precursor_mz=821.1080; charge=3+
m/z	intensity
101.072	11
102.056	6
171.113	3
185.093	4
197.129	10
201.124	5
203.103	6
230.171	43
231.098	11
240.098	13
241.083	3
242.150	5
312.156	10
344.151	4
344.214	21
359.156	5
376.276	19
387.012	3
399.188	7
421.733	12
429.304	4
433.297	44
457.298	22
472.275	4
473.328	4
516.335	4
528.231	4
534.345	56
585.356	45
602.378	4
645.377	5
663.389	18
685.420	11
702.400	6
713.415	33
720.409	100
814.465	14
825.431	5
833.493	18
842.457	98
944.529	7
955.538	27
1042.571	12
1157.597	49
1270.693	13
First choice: [TMT6plex]-NLQQEISDLTEQLGETGK[TMT6plex] (prob. 50%); alternatively [TMT6plex]-NLQQEISDLTEQIGETGK[TMT6plex] (prob. 50%)
Neutral mass: 2460.302 Da
Peak annotations, assuming the first: {"101.072": "imm. Q", "102.056": "imm. E", "171.113": "internal-LG", "201.124": "internal-IS", "203.103": "internal-TE-CO", "230.171": "tag ion", "231.098": "internal-TE", "242.150": "internal-LQ", "344.214": "b1", "359.156": "internal-TEQ", "376.276": "y1", "429.304": "a2", "433.297": "y2", "457.298": "b2", "472.275": "y7-H2O++", "516.335": "y3-H2O", "534.345": "y3", "585.356": "b3", "645.377": "y4-H2O", "663.389": "y4", "685.420": "a4", "702.400": "y5-H2O", "713.415": "b4", "720.409": "y5", "814.465": "a5", "825.431": "b5-NH3", "833.493": "y6", "842.457": "b5", "944.529": "y7-NH3", "955.538": "b6", "1042.571": "b7", "1157.597": "b8", "1270.693": "b9"}

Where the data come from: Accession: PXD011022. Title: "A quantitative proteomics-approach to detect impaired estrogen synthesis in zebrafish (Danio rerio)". Sample species: Danio rerio. The digestion used trypsin. Which instrument? Q Exactive.